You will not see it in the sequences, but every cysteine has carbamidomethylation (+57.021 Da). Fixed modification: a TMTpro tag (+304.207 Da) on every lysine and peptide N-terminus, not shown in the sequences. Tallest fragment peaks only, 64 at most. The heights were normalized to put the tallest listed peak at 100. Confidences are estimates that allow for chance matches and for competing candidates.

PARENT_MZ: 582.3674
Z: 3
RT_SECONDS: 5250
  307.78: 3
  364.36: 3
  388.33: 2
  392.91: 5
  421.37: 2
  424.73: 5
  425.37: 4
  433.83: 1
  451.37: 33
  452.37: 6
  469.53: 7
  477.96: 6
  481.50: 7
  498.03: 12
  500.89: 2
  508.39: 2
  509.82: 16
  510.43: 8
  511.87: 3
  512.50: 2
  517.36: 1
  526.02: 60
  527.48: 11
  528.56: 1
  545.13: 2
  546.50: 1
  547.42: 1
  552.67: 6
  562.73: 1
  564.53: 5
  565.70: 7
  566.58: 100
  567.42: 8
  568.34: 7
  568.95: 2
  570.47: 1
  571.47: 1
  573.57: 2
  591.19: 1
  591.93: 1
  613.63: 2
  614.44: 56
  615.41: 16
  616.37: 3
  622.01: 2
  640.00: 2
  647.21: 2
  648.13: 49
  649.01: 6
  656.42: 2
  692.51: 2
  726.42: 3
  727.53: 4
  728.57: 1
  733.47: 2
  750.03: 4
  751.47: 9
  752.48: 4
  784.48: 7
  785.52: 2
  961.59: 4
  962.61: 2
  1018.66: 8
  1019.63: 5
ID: LVSFPIGIYK (confidence 99%)
Formula: C73[13C]14H139N13[15N]4O19
Intensity explained: 64%
Bond coverage: 5 of 9
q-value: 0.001
Source protein: Leucine-rich repeat-containing protein 20 (LRRC20, Q8TCA0)
Residues: 34-43
Organism: Homo sapiens
Measured neutral mass: 1744.080 Da
Stretches of unproven order: L1-F4, P5-I6
Assigned peaks:
307.78,y2^2
364.36,y3^2
392.91,y4^2
451.37,y1
452.37,y1 13C
481.50,b6^2
498.03,y6^2
509.82,b7^2
566.58,b8^2
614.44,y2
615.41,y2 13C
648.13,b9^2
727.53,y3
728.57,y3 13C
751.47,b4
752.48,b4 13C
784.48,y4
785.52,y4 13C
961.59,b6
962.61,b6 13C
1018.66,b7
1019.63,b7 13C

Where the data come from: Biological source: Homo sapiens. The study tested whether extending the post-mortem interval from 12 to 18 hours changes transcript and protein abundance in human donor retinas. Paired eyes from 7 donors were used: the right eye retina was preserved at 12 hours and the left eye at 18 hours. Proteins were measured by TMTpro 16-plex quantitative proteomics, with all samples in one multiplex split into high-pH fractions. Experimental condition: material: retina (macular punch inferior to fovea); mixed in multiplex: post-mortem interval 12 h and 18 h, 7 donors; fraction: high pH fraction 40% acetonitrile. Digestion was done with trypsin. MS/MS on Orbitrap Eclipse, fragmentation by CID. Fragment tolerance: 0.5 m/z.